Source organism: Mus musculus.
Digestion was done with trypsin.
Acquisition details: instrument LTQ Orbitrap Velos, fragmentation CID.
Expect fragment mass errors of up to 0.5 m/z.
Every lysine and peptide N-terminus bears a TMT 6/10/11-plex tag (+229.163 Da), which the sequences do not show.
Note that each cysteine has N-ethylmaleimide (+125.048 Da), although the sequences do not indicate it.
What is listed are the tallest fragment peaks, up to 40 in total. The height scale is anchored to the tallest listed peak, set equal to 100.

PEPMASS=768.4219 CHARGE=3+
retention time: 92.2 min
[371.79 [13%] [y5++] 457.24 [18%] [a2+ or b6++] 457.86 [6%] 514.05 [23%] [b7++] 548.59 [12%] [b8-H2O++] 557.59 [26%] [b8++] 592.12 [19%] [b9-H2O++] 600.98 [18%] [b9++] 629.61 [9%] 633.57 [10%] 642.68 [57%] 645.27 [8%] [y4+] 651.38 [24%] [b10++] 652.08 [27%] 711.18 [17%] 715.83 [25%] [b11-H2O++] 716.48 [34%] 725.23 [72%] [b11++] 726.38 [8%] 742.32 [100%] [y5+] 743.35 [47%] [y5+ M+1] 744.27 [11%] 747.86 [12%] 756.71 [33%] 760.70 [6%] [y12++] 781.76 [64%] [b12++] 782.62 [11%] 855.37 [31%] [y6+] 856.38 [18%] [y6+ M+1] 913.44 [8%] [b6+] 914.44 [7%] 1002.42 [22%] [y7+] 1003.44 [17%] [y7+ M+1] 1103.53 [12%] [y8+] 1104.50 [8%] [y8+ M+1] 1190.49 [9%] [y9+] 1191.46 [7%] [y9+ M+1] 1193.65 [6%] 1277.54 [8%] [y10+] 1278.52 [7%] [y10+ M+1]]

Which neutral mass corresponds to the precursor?
2302.244 Da, i.e. (m/z − 1.00728) × 3.

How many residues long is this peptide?
Peptide length = 17 residues.

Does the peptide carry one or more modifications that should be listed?
No, none.

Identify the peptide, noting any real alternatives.
RVSVLELSSTFLPQCNR
ID confidence: 0.99

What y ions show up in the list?
y4, y5, y6, y7, y8, y9, y10 and y12.

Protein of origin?
Glycerol-3-phosphate acyltransferase 1, mitochondrial (Gpam, Q61586), residues 798 to 814.

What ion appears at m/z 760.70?
That's y12++ at m/z 760.70, in other words the last 12 residues (ELSSTFLPQCNR), charge 2+.

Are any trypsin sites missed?
1 altogether: after R1.